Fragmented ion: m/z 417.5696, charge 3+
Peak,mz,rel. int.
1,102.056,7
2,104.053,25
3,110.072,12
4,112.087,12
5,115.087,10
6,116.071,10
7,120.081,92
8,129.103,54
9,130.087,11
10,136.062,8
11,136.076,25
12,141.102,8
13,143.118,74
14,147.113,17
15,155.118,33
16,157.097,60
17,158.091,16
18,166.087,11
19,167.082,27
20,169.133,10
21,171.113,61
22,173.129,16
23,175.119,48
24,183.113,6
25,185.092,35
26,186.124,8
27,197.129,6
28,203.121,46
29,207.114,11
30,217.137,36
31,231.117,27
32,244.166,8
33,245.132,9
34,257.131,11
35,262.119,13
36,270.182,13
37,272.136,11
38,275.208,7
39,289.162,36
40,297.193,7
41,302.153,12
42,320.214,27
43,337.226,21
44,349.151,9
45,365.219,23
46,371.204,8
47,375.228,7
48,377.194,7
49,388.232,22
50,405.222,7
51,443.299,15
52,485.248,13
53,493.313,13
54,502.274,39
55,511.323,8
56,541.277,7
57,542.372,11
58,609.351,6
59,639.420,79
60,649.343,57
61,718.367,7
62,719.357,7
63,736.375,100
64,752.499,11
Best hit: VAVMLPVS[Phospho]VKK [high, 99%]
Mass error: +0.0 ppm | Matched intensity: 29% | Bonds covered: 5 of 10 | Protein: CDP-2-and HDA-1 associating protein (chap, Q1K551) | Species: Neurospora crassa | Observed mass: 1249.687 Da | Order taken from the database: V1-A2, M4-V7, S8-V9
Peak assignments:
104.053,imm. M
129.103,y1-H2O
130.087,y1-NH3
143.118,a2
147.113,y1
171.113,b2
270.182,b3
275.208,y2
302.153,int. AVM
320.214,y6-H3PO4^2
443.299,y4-H3PO4
541.277,y4
542.372,y5-H3PO4
639.420,y6-H3PO4
752.499,y7-H3PO4

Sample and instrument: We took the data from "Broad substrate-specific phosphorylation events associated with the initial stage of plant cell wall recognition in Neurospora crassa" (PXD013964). This one is from Neurospora crassa. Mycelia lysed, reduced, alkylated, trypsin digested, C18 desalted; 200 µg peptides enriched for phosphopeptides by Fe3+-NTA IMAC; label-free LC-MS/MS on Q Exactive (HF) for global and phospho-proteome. Sample conditions: strain: FGSC 2489; genotype: wild type; medium: Vogel's salts, pre-grown on 2% sucrose; treatment: D-galacturonic acid + L-rhamnose; dose: 1 mM each; time: 2 minute; extract: IMAC phosphopeptide enrichment. The enzyme used for digestion was trypsin.